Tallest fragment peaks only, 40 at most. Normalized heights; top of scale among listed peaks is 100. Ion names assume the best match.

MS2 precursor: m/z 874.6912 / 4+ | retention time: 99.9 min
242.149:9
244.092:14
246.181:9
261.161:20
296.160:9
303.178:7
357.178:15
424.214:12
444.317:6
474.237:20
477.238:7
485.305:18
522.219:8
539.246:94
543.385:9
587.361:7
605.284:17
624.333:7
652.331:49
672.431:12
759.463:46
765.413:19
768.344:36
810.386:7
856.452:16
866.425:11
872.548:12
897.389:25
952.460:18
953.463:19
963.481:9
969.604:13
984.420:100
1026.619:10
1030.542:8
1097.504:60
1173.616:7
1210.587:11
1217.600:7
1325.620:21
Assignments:
mz,ion
246.181,y2 +VK
444.317,y4 +VV
543.385,y5 +V
672.431,y6 +E
759.463,y7 +S
872.548,y8 +I
969.604,y9 +P
485.305,y9^2
1026.619,y10 +G
1030.542,y19^2
261.161,b2 +LF
587.361,b6
Rank 1: LFVGGLNFNTDEQALEDHFSSFGPISEVVVVK selected as M+1
Estimated confidence: moderate
Could also be: LFVGGLNFN(+0.98)TDEQALEDHFSSFGPISEVVVVK, very weak; LFVGGLN(+0.98)FNTDEQALEDHFSSFGPISEVVVVK, very weak
Species: Homo sapiens; Precursor neutral mass: 3494.736 Da (M+1 peak)

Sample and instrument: The sample derives from Homo sapiens. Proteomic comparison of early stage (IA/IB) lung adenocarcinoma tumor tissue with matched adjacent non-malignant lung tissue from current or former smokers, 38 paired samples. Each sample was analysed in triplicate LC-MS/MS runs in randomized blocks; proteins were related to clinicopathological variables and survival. Recorded for this sample: material: lung tissue; clinical group: lung adenocarcinoma tumor; method: nanoLC-MS/MS, Q Exactive Plus, data-dependent, label-free. The protease here was trypsin. Spectra were acquired by HCD fragmentation.